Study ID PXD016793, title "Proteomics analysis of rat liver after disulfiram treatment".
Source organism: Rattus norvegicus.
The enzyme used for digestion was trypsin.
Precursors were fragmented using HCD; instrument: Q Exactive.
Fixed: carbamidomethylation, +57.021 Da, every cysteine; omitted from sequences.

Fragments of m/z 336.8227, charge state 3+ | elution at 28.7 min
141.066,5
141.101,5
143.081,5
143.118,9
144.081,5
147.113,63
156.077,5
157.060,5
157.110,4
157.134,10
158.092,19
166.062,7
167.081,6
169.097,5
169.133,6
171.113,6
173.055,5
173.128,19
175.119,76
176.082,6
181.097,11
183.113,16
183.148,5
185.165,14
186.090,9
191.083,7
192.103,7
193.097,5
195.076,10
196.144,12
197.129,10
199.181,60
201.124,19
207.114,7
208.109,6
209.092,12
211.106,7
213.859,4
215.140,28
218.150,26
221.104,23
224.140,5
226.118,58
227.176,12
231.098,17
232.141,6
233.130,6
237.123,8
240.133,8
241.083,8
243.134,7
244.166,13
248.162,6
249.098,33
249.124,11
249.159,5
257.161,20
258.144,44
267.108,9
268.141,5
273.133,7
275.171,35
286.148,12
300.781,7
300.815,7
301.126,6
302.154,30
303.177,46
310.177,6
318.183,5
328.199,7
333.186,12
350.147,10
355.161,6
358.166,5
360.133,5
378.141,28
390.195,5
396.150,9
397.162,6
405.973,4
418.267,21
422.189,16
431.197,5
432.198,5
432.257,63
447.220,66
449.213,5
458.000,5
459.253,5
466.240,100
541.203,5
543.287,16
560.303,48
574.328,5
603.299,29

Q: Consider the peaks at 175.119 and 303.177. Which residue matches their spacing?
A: Difference 128.058, in line with glutamine (Q) (residue mass 128.059).

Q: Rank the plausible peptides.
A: FEEHYQR [0.98]

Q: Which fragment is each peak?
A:
466.240,y(3)
175.119,y(1)
303.177,y(2)
302.154,y(4)^2+
603.299,y(4)
378.141,internal EEH-H2O
158.092,y(1)-NH3
422.189,y(6)-H2O^2+
286.148,y(2)-NH3
249.124,a(2)
396.150,internal EEH
449.213,y(3)-NH3
358.166,y(5)-NH3^2+
431.197,y(6)^2+
157.110,y(1)-H2O

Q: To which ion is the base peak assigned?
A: Peak at m/z 466.240, assigned y(3): the last 3 residues (YQR), charge 1+.

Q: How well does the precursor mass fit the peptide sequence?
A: The expected m/z is 336.8226, making the error +0.2 ppm.

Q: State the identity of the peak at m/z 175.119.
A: At m/z 175.119: y(1), corresponding to the last residue (R), charge 1+.